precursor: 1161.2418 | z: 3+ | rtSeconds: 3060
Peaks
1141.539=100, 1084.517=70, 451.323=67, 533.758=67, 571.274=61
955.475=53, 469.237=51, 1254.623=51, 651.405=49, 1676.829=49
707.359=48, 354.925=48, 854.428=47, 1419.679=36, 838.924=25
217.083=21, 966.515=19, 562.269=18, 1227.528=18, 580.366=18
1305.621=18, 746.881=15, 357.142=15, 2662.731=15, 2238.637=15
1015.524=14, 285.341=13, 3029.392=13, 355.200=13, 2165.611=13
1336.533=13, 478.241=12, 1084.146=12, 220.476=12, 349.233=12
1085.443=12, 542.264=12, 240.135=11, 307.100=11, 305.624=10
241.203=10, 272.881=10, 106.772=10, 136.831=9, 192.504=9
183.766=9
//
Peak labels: 451.323 [y1] | 580.366 [y2] | 651.405 [y3] | 966.515 [y6] | 707.359 [b4] | 854.428 [b5] | 955.475 [b6] | 1084.517 [b7] | 1141.539 [b8] | 1254.623 [b9] | 1676.829 [y14-CH4SO] | 1305.621 [y23-H2O++] | 217.083 [int(SE)] | 355.200 [int(LPSG)]
Top hit: [TMTpro]-EEGSFTEGLSEASLPSGLM[Oxidation]EGSAEDAEK[TMTpro]
Estimated confidence: 0.90
Modified residues: a TMTpro tag on the N-terminus, oxidation on M19 and a TMTpro tag on K28
Calculated monoisotopic mass: 3480.6587 Da
Precursor mass error: +12.9 ppm
Intensity explained: 51%
Bond coverage: 10 of 27
From protein: Caveolae-associated protein 2 (Cavin2, Q63918)
Precursor neutral mass: 3480.704 Da
Residues whose order the peaks leave open: E1-S4, S10-S22, A23-D25

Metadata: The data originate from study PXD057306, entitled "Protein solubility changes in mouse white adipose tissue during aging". Sample species: Mus musculus. The proteins underwent trypsin digestion. Fragmentation: HCD; instrument: Q Exactive HF.